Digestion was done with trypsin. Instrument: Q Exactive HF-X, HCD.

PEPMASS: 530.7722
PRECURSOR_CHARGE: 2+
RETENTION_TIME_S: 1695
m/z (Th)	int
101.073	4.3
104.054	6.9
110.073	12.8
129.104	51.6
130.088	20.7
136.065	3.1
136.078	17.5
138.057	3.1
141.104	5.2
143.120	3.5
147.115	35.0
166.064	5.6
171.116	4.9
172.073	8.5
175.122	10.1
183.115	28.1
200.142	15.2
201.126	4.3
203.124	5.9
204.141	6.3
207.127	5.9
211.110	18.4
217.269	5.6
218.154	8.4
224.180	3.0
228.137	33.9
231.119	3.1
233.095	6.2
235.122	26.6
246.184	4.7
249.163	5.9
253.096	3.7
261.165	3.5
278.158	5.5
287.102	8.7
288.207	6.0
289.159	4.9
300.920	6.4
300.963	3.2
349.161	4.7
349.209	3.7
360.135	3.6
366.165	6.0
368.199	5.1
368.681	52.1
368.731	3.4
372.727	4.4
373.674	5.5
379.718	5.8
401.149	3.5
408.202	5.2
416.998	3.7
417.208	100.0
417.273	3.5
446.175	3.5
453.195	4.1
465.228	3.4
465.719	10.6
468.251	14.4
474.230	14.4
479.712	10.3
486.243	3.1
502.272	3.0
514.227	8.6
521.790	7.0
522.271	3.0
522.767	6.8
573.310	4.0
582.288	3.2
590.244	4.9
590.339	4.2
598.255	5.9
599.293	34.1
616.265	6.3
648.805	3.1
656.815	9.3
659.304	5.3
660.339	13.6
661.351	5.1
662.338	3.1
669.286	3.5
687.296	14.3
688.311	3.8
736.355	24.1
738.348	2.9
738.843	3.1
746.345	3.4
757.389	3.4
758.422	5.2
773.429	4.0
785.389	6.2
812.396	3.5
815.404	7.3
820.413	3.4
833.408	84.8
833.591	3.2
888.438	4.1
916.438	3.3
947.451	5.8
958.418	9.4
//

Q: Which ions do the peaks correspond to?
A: [(104.054, "immonium M"), (110.073, "immonium H"), (129.104, "y1-H2O"), (130.088, "y1-NH3"), (136.078, "immonium Y"), (147.115, "y1"), (200.142, "a2"), (201.126, "y2-NH3"), (207.127, "internal PH-CO"), (211.110, "b2-NH3"), (218.154, "y2"), (228.137, "b2"), (235.122, "internal PH"), (366.165, "internal PHM"), (368.681, "y6++"), (408.202, "y7-H2O++"), (417.208, "y7++"), (453.195, "internal PHMS"), (465.228, "y8-H2O++"), (465.719, "y8-NH3++"), (468.251, "y4"), (474.230, "y8++"), (599.293, "y5"), (616.265, "internal PHMSY"), (687.296, "internal PHMSYA"), (736.355, "y6"), (815.404, "y7-H2O"), (833.408, "y7"), (947.451, "y8")]

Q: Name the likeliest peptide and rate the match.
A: INPHMSYAK
How sure: 0.99

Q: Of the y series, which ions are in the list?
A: y1, y2, y4, y5, y6, y7 and y8.

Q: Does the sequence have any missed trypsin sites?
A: Count: 0.

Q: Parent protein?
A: PDZ domain-containing protein (KII88_06880, A0AB35G0W8, Leuconostoc gelidum), residues 77 to 85 (other genes whose proteins hold it: 2).

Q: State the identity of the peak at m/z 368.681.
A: Ion: y6++. m/z: 368.681. Corresponds to the last 6 residues (HMSYAK), charge 2+.